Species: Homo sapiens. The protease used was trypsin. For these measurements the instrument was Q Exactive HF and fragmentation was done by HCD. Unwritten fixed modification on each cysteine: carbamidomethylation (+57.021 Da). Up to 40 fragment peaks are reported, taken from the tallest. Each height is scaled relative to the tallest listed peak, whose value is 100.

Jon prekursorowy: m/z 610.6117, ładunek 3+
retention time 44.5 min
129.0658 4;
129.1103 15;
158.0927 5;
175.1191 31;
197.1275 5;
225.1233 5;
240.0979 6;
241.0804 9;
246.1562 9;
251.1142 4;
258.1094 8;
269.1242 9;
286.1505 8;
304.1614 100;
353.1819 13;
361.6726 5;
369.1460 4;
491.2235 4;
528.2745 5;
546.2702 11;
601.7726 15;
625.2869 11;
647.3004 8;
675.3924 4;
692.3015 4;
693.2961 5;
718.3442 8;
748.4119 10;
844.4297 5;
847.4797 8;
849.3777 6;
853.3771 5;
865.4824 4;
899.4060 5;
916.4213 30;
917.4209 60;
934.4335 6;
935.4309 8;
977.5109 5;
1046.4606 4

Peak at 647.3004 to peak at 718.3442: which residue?
Spacing 71.0438 -> alanine (A), residue mass 71.0371.

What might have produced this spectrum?
MRHEAPMQMASAQDAR, 0.99

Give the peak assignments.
{"175.1191": "y(1)", "625.2869": "b(5)", "246.1562": "y(2)", "718.3442": "y(7)", "647.3004": "y(6)", "849.3777": "y(8)", "361.6726": "b(6)(2+)", "853.3771": "b(7)", "158.0927": "y(1)-NH3", "491.2235": "b(8)(2+)"}

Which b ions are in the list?
b5, b6, b7 and b8.